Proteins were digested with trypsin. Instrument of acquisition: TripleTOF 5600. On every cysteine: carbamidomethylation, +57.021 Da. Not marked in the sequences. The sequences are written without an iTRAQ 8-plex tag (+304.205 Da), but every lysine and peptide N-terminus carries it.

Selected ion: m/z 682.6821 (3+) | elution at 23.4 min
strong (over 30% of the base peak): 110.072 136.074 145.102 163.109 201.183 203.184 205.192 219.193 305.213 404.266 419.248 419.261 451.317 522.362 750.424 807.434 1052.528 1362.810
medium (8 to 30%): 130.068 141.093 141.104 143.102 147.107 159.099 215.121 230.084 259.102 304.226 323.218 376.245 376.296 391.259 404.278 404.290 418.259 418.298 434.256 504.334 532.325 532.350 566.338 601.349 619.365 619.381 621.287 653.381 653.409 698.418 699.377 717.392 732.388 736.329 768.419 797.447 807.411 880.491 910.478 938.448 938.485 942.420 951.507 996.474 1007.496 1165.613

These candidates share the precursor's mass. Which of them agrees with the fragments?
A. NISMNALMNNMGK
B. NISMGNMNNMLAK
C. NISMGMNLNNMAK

It's C: NISMGMNLNNMAK.

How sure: 0.90
Matched peaks: {"a1": 391.259, "b1": 419.261, "y1": 451.317, "y2": 522.362, "b2": 532.350, "b3": 619.365, "y3": 653.409, "b4": 750.424, "b5": 807.434, "b6": 938.485, "b7": 1052.528, "b8": 1165.613}